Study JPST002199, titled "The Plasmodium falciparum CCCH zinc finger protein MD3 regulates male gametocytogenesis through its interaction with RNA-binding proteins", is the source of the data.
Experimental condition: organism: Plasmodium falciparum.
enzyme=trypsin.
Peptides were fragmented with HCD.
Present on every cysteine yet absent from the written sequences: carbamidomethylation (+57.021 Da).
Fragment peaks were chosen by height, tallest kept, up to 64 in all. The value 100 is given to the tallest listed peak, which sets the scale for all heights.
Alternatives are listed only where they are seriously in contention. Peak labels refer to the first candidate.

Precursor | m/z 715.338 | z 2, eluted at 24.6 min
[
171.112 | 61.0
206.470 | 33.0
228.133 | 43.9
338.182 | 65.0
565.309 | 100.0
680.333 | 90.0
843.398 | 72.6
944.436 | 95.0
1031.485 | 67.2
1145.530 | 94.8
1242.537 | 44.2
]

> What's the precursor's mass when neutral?
Evaluating 2 × (m/z − 1.00728) gives 1428.661 Da.

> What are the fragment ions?
y2 +YR	338.182
y4 +NI	565.309
y5 +D	680.333
y6 +Y	843.398
y7 +T	944.436
y8 +S	1031.485
y9 +N	1145.530
b2 +GI	171.112
y10-NH3	1242.537
int IN	228.133

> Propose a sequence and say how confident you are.
#1 GINNSTYDNIYR (secure, 99%)

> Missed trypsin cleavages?
None.

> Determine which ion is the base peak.
m/z 565.309 = y4; the last 4 residues (NIYR), charge 1+.

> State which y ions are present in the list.
y2, y4, y5, y6, y7, y8 and y9.